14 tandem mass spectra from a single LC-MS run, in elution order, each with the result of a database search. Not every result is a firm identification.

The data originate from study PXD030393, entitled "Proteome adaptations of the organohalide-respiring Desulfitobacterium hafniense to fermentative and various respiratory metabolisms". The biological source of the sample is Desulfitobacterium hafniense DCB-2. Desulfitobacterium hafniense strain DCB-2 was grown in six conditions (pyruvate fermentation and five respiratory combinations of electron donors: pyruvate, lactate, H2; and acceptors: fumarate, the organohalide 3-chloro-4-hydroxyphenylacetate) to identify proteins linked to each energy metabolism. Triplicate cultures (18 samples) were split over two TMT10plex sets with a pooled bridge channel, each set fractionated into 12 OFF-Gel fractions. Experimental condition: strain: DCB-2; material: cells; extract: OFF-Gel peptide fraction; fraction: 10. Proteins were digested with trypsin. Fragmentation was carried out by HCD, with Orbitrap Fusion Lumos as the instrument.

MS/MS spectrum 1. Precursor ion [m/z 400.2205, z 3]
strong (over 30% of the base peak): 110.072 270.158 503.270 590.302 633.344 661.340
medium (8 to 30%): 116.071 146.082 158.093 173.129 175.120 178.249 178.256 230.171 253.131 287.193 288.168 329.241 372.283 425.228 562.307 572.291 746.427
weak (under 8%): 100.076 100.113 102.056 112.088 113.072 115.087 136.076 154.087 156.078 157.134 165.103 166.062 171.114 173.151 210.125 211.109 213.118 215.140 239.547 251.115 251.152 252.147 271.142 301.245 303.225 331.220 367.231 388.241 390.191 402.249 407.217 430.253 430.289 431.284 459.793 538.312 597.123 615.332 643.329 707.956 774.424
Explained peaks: 175.120 is y_1+ +R; 288.168 is y_2+ +P(+15.99); 425.228 is y_3+ +H; 213.118 is y_3++; 538.312 is y_4+ +I; 331.220 is b_1+ +(+229.16)-T; 388.241 is b_2+ +G; 503.270 is b_3+ +D; 590.302 is b_4+ +S; 661.340 is b_5+ +A; 774.424 is b_6+ +I; 158.093 is y_1-NH3+; 270.158 is y_2-H2O+; 271.142 is y_2-NH3+; 136.076 is y_2-NH3++; 407.217 is y_3-H2O+; 572.291 is b_4-H2O+; 643.329 is b_5-H2O+; 303.225 is a_1+; 562.307 is a_4+; 633.344 is a_5+; 746.427 is a_6+; 251.115 is internal HP(+15.99); 251.152 is internal IH; 110.072 is Imm-H; 112.088 is Imm-R-NH3; 230.171 is tag ion
Proposed peptide: (+229.16)-TGDSAIHP(+15.99)R - 0.75

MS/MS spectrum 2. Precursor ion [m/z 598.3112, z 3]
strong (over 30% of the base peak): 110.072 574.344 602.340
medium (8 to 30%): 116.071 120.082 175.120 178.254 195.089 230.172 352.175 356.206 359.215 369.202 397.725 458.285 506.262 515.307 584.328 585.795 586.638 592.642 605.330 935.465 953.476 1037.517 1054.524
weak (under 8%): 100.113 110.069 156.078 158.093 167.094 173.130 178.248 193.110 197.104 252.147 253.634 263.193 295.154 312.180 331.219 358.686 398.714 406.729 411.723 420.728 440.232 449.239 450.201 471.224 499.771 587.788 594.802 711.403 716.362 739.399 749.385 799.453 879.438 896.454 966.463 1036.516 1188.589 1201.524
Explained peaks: no ion series assigned
Proposed peptide: unassigned

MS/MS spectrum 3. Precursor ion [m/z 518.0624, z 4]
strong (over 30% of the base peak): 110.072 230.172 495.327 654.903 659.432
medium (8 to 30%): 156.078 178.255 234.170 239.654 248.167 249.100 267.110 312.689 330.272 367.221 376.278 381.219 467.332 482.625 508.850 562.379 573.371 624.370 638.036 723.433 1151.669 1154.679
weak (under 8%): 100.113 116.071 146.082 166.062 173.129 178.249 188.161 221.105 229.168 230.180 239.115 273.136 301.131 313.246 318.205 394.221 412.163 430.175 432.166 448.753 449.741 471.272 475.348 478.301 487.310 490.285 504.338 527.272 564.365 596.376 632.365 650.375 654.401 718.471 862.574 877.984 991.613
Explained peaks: 376.278 is y_1+ +K(+229.16); 475.348 is y_2+ +V; 562.379 is y_3+ +S; 659.432 is y_4+ +P; 508.850 is y_5++ +K(+229.16); 573.371 is y_6++ +E; 654.903 is y_7++ +Y; 723.433 is y_8++ +H; 482.625 is y_8+++; 495.327 is b_2+ +K(+229.16)H; 248.167 is b_2++; 624.370 is b_3+ +E; 312.689 is b_3++; 381.219 is b_4++ +H; 527.272 is b_6++ +YE; 564.365 is y_6-H2O++; 478.301 is b_2-NH3+; 239.654 is b_2-NH3++; 330.272 is a_1+; 467.332 is a_2+; 596.376 is a_3+; 239.115 is internal HE-CO; 249.100 is internal HE-H2O; 267.110 is internal HE; 273.136 is internal HY-CO; 301.131 is internal HY; 412.163 is internal EHY-H2O; 430.175 is internal EHY; 487.310 is internal EK(+229.16); 632.365 is internal YEK(+229.16)-H2O; 650.375 is internal YEK(+229.16); 110.072 is Imm-H; 230.172 is tag ion
Proposed peptide: K(+229.16)HEHYEK(+229.16)PSVK(+229.16) - 0.95
Bond coverage: 9 of 10

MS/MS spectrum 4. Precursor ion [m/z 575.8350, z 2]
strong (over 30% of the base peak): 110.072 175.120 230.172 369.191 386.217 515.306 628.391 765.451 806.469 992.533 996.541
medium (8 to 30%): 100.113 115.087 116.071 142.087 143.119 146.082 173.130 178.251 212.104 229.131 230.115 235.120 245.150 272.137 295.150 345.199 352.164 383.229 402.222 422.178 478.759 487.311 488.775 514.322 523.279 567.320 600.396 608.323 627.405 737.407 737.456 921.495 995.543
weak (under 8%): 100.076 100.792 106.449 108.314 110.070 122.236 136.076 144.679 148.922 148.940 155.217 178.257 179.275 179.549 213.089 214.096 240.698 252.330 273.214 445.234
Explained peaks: 175.120 is y_1+ +R; 386.217 is y_3+ +PN; 523.279 is y_4+ +H; 806.469 is y_7+ +GLI; 345.199 is b_1+ +(+229.16)-N(+0.98); 402.222 is b_2+ +G; 515.306 is b_3+ +L; 628.391 is b_4+ +I; 765.451 is b_5+ +H; 383.229 is b_5++; 488.775 is b_7++ +PN; 272.137 is y_2-NH3+; 369.191 is y_3-NH3+; 487.311 is a_3+; 600.396 is a_4+; 737.456 is a_5+; 567.320 is precursor-NH3++; 212.104 is internal PN; 235.120 is internal HP; 110.072 is Imm-H; 230.172 is tag ion
Proposed peptide: (+229.16)-N(+0.98)GLIHPNR - 0.99
Bond coverage: 6 of 7

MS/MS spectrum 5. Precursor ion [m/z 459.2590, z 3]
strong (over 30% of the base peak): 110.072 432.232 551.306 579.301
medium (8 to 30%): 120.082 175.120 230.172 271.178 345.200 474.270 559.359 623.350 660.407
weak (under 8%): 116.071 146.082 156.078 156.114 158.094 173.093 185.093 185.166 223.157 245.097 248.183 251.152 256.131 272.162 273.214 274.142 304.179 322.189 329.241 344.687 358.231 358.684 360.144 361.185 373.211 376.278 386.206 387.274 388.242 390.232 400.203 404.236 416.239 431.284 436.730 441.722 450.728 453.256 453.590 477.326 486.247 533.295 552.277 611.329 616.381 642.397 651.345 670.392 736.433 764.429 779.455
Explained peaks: 175.120 is y_1+ +R; 387.274 is y_3+ +VI; 559.359 is y_5+ +TA; 660.407 is y_6+ +T; 345.200 is b_1+ +(+229.16)-N(+0.98); 432.232 is b_2+ +S; 579.301 is b_3+ +F; 358.684 is b_4++ +H; 158.094 is y_1-NH3+; 271.178 is y_2-NH3+; 642.397 is y_6-H2O+; 779.455 is y_7-H2O+; 390.232 is y_7-H2O++; 400.203 is b_5-H2O++; 450.728 is b_6-H2O++; 486.247 is b_7-H2O++; 404.236 is a_2+; 551.306 is a_3+; 453.256 is precursor-H2O+++; 173.093 is internal TA; 256.131 is internal TTA-H2O; 272.162 is internal TAV; 274.142 is internal TTA; 373.211 is internal TTAV; 110.072 is Imm-H; 120.082 is Imm-F; 230.172 is tag ion; 453.590 is precursor-H2O+++ 13C
Proposed peptide: (+229.16)-N(+0.98)SFHTTAVIR - 0.99
Bond coverage: 7 of 9

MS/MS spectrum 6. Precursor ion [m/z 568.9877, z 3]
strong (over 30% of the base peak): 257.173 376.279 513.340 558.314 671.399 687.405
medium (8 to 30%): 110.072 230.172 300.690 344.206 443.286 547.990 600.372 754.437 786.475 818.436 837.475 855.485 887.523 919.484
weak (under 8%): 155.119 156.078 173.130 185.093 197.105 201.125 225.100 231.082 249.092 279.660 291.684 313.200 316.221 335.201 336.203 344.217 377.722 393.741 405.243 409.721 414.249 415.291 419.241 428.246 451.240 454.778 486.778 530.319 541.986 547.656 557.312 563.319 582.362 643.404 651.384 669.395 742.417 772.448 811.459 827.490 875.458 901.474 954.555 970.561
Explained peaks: 376.279 is y_1+ +K(+229.16); 513.340 is y_2+ +H; 257.173 is y_2++; 600.372 is y_3+ +S; 300.690 is y_3++; 687.405 is y_4+ +S; 344.206 is y_4++; 786.475 is y_5+ +V; 393.741 is y_5++; 887.523 is y_6+ +T; 344.217 is b_1+ +(+229.16)-N; 443.286 is b_2+ +V; 558.314 is b_3+ +D; 671.399 is b_4+ +L; 818.436 is b_5+ +M(+15.99); 919.484 is b_6+ +T; 582.362 is y_3-H2O+; 291.684 is y_3-H2O++; 669.395 is y_4-H2O+; 335.201 is y_4-H2O++; 970.561 is y_7-CH4SO+; 754.437 is b_5-CH4SO+; 855.485 is b_6-CH4SO+; 901.474 is b_6-H2O+; 954.555 is b_7-CH4SO+; 316.221 is a_1+; 415.291 is a_2+; 530.319 is a_3+; 643.404 is a_4+; 547.656 is precursor-CH4SO+++; 563.319 is precursor-NH3+++; 173.130 is internal TV-CO; 197.105 is internal SH-CO; 201.125 is internal TV; 225.100 is internal SH; 231.082 is internal M(+15.99)T-H2O; 249.092 is internal M(+15.99)T; 110.072 is Imm-H; 230.172 is tag ion
Proposed peptide: (+229.16)-NVDLM(+15.99)TVSSHK(+229.16) - 0.99
Bond coverage: 10 of 10

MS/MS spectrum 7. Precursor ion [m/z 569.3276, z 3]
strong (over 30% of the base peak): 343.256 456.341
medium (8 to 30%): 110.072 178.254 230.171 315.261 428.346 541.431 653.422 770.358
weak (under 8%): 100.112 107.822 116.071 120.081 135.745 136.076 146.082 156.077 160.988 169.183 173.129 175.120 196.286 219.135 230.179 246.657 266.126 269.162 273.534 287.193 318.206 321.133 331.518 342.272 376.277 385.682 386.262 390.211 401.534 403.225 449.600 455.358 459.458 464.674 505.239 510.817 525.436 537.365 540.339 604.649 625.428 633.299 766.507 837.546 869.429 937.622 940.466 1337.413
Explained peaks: 175.120 is y_1+ +R; 390.211 is y_4+ +ASG; 505.239 is y_5+ +D; 633.299 is y_6+ +Q; 770.358 is y_7+ +H; 385.682 is y_7++; 869.429 is y_8+ +V; 940.466 is y_9+ +A; 287.193 is b_1+ +(+229.16)-G; 386.262 is b_2+ +V; 540.339 is b_4+ +PG; 653.422 is b_5+ +L; 766.507 is b_6+ +I; 837.546 is b_7+ +A; 625.428 is a_5+; 110.072 is Imm-H; 230.171 is tag ion
Proposed peptide: (+229.16)-GVPGLIAVHQDASGR - 0.99
Bond coverage: 11 of 14

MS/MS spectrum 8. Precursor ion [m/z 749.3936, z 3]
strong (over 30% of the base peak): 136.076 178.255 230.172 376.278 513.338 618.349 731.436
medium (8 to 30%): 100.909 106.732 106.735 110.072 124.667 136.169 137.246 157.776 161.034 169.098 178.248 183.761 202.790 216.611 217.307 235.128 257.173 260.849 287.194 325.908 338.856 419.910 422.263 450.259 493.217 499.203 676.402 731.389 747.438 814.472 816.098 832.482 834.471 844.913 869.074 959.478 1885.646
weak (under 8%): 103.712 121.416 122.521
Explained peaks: 376.278 is y_1+ +K(+229.16); 513.338 is y_2+ +H; 257.173 is y_2++; 676.402 is y_3+ +Y; 747.438 is y_4+ +A; 834.471 is y_5+ +S; 287.194 is b_1+ +(+229.16)-G; 618.349 is b_4+ +FP(+15.99)A; 731.436 is b_5+ +I; 832.482 is b_6+ +T; 814.472 is b_6-H2O+; 110.072 is Imm-H; 136.076 is Imm-Y; 230.172 is tag ion
Proposed peptide: (+229.16)-GFP(+15.99)AITYSTNDSAYHK(+229.16) - 0.30

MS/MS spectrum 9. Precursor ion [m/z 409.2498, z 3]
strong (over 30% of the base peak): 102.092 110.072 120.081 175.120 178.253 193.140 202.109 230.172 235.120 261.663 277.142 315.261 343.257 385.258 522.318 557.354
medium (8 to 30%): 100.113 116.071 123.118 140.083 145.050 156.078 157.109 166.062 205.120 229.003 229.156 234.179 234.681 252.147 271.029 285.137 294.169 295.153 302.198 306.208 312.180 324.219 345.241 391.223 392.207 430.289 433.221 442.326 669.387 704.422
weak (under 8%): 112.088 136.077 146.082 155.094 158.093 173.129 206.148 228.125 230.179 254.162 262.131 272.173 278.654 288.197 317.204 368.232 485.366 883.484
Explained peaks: 229.156 is y_2+ +PL; 385.258 is y_3+ +R; 522.318 is y_4+ +H; 261.663 is y_4++; 669.387 is y_5+ +F; 883.484 is y_7+ +VD; 343.257 is b_1+ +(+229.16)-I; 442.326 is b_2+ +V; 557.354 is b_3+ +D; 704.422 is b_4+ +F; 368.232 is y_3-NH3+; 315.261 is a_1+; 391.223 is internal HRP; 110.072 is Imm-H; 112.088 is Imm-R-NH3; 120.081 is Imm-F; 230.172 is tag ion
Proposed peptide: (+229.16)-IVDFHRPL - 0.99
Bond coverage: 6 of 7

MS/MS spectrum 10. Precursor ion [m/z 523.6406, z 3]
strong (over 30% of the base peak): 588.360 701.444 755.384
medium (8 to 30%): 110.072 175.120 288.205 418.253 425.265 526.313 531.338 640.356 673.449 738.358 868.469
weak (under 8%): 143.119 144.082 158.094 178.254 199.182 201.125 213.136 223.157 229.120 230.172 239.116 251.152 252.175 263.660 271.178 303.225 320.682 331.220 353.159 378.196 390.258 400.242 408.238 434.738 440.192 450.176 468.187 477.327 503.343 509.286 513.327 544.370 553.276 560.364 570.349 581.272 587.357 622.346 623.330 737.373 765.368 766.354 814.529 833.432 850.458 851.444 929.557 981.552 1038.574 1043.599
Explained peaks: 175.120 is y_1+ +R; 288.205 is y_2+ +L; 425.265 is y_3+ +H; 213.136 is y_3++; 526.313 is y_4+ +T; 263.660 is y_4++; 640.356 is y_5+ +N; 320.682 is y_5++; 755.384 is y_6+ +D; 378.196 is y_6++; 868.469 is y_7+ +L; 434.738 is y_7++; 981.552 is y_8+ +L; 1038.574 is y_9+ +G; 331.220 is b_1+ +(+229.16)-T; 418.253 is b_2+ +S; 531.338 is b_3+ +L; 588.360 is b_4+ +G; 701.444 is b_5+ +L; 814.529 is b_6+ +L; 929.557 is b_7+ +D; 1043.599 is b_8+ +N; 158.094 is y_1-NH3+; 271.178 is y_2-NH3+; 408.238 is y_3-NH3+; 509.286 is y_4-NH3+; 622.346 is y_5-H2O+; 623.330 is y_5-NH3+; 737.373 is y_6-H2O+; 738.358 is y_6-NH3+; 850.458 is y_7-H2O+; 851.444 is y_7-NH3+; 400.242 is b_2-H2O+; 513.327 is b_3-H2O+; 570.349 is b_4-H2O+; 303.225 is a_1+; 390.258 is a_2+; 503.343 is a_3+; 560.364 is a_4+; 673.449 is a_5+; 201.125 is internal SL; 223.157 is internal HL-CO; 229.120 is internal LD; 239.116 is internal TH; 251.152 is internal HL; 353.159 is internal NTH; 468.187 is internal DNTH; 110.072 is Imm-H; 230.172 is tag ion
Proposed peptide: (+229.16)-TSLGLLDNTHLR - 0.99
Bond coverage: 11 of 11

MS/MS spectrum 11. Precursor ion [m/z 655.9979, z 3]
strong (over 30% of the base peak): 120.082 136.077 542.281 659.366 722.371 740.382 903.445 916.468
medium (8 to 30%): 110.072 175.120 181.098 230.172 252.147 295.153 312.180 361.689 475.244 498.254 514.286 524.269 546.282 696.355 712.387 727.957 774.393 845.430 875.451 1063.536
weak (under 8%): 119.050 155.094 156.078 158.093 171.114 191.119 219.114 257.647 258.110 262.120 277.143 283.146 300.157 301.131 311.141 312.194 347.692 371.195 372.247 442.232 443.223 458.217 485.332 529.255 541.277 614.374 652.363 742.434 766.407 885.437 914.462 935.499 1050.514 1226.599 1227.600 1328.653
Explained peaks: 175.120 is y_1+ +R; 312.180 is y_2+ +H; 475.244 is y_3+ +Y; 546.282 is y_4+ +A; 659.366 is y_5+ +I; 774.393 is y_6+ +D; 845.430 is y_7+ +A; 916.468 is y_8+ +A; 1063.536 is y_9+ +F; 1226.599 is y_10+ +Y; 542.281 is b_4+; 740.382 is b_6+ +PT; 903.445 is b_7+ +Y; 1050.514 is b_8+ +F; 158.093 is y_1-NH3+; 295.153 is y_2-NH3+; 458.217 is y_3-NH3+; 529.255 is y_4-NH3+; 524.269 is b_4-H2O+; 722.371 is b_6-H2O+; 885.437 is b_7-H2O+; 514.286 is a_4+; 712.387 is a_6+; 875.451 is a_7+; 191.119 is internal FA-CO; 219.114 is internal FA; 258.110 is internal AAD; 283.146 is internal YF-CO; 300.157 is internal TPT; 301.131 is internal YH; 311.141 is internal YF; 371.195 is internal AADI; 110.072 is Imm-H; 120.082 is Imm-F; 136.077 is Imm-Y; 230.172 is tag ion; 1227.600 is y_10+ 13C
Proposed peptide: (+229.16)-GN(-17.03)GTPTYFAADIAYHR - 0.70

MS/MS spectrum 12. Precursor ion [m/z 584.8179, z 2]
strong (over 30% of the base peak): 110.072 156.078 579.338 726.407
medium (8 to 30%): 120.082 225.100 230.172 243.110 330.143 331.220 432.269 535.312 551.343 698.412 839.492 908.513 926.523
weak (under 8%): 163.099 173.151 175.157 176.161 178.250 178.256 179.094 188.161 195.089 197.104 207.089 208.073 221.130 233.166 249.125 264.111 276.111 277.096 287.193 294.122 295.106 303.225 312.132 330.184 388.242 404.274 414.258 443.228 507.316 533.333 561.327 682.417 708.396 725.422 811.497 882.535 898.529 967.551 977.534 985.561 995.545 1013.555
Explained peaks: 156.078 is y_1+ +H; 243.110 is y_2+ +S; 330.143 is y_3+ +S; 443.228 is y_4+ +I; 331.220 is b_1+ +(+229.16)-T; 432.269 is b_2+ +T; 579.338 is b_3+ +F; 726.407 is b_4+ +F; 839.492 is b_5+ +I; 926.523 is b_6+ +S; 1013.555 is b_7+ +S; 225.100 is y_2-H2O+; 312.132 is y_3-H2O+; 414.258 is b_2-H2O+; 561.327 is b_3-H2O+; 708.396 is b_4-H2O+; 908.513 is b_6-H2O+; 995.545 is b_7-H2O+; 303.225 is a_1+; 404.274 is a_2+; 551.343 is a_3+; 698.412 is a_4+; 811.497 is a_5+; 898.529 is a_6+; 985.561 is a_7+; 221.130 is internal TF-CO; 249.125 is internal TF; 110.072 is Imm-H; 120.082 is Imm-F; 230.172 is tag ion
Proposed peptide: (+229.16)-TTFFISSH - 0.99
Bond coverage: 7 of 7

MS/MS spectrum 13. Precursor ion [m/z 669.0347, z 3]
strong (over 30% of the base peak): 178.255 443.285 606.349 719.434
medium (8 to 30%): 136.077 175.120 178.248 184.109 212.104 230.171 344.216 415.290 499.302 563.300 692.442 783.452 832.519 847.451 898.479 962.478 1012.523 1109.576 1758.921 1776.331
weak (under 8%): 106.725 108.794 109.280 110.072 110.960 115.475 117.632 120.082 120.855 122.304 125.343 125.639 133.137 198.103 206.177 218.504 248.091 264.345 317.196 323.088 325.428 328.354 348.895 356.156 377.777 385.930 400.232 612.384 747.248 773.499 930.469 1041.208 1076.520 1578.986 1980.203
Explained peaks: 175.120 is y_1+ +R; 317.196 is y_3+ +AA; 563.300 is y_5+ +VM(+15.99); 847.451 is y_8+ +GNI; 962.478 is y_9+ +N(+0.98); 1076.520 is y_10+ +N; 344.216 is b_1+ +(+229.16)-N; 443.285 is b_2+ +V; 606.349 is b_3+ +Y; 719.434 is b_4+ +I; 832.519 is b_5+ +L; 400.232 is y_4-CH4SO+; 499.302 is y_5-CH4SO+; 612.384 is y_6-CH4SO+; 783.452 is y_8-CH4SO+; 898.479 is y_9-CH4SO+; 1012.523 is y_10-CH4SO+; 1109.576 is y_11-CH4SO+; 415.290 is a_2+; 184.109 is internal PN-CO; 212.104 is internal PN; 136.077 is Imm-Y; 230.171 is tag ion
Proposed peptide: (+229.16)-NVYILPNN(+0.98)GNIVM(+15.99)AAR - 0.90
Bond coverage: 11 of 15

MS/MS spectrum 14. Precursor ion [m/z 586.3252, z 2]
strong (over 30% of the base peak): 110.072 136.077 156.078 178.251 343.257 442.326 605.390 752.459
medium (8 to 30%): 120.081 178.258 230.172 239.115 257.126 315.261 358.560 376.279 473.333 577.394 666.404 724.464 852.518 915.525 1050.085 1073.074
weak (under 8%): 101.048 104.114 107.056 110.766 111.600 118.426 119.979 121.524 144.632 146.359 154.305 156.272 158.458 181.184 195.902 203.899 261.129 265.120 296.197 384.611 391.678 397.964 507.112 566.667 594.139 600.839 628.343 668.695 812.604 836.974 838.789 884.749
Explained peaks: 156.078 is y_1+ +H; 257.126 is y_2+ +T; 343.257 is b_1+ +(+229.16)-L; 442.326 is b_2+ +V; 605.390 is b_3+ +Y; 752.459 is b_4+ +F; 915.525 is b_5+ +Y; 239.115 is y_2-H2O+; 315.261 is a_1+; 577.394 is a_3+; 724.464 is a_4+; 265.120 is internal YT; 110.072 is Imm-H; 120.081 is Imm-F; 136.077 is Imm-Y; 230.172 is tag ion
Proposed peptide: (+229.16)-LVYFYTH - 0.98
Bond coverage: 6 of 6